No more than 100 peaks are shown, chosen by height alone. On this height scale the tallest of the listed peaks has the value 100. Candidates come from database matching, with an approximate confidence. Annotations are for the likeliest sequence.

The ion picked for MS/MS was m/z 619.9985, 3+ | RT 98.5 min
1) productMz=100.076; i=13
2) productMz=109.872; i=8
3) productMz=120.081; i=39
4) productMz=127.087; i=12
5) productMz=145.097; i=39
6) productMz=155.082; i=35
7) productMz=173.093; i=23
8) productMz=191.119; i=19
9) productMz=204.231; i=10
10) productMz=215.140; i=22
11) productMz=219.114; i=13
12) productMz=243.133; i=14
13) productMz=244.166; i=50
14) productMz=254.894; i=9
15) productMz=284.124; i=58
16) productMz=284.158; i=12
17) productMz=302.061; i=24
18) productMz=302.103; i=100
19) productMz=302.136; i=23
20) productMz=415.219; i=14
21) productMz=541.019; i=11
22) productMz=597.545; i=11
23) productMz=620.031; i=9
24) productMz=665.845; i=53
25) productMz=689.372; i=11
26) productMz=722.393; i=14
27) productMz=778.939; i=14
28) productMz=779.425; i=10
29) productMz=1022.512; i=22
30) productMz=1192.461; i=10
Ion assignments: 244.166 y2, 665.845 y12^2+, 722.393 y13^2+, 778.939 y14^2+, 173.093 b2, 302.136 b3, 415.219 b4, 155.082 b2-H2O, 284.124 b3-H2O, 145.097 a2, 215.140 int. TL, 243.133 int. EI
Peptide call: ATEILSTLENDAKDLPK
Est. probability: 0.90
Modifications: none
Molecular formula: C80H136N20O30
Intensity explained: 51%
Backbone bonds with an ion: 5 of 16
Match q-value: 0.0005
From protein: DNA mismatch repair protein MutS (mutS, A0A3Q8CSI7)
Precursor neutral mass: 1856.974 Da

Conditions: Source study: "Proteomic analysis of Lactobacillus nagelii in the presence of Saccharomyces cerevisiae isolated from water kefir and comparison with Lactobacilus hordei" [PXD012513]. Sample details: organism: Liquorilactobacillus hordei; strain: TMW 1.1822; material: whole culture cells; treatment: none (single culture); time: 10 hour; medium: water kefir medium. Digestion of the proteins employed trypsin. Fragment spectra were generated by HCD and measured on Q Exactive HF.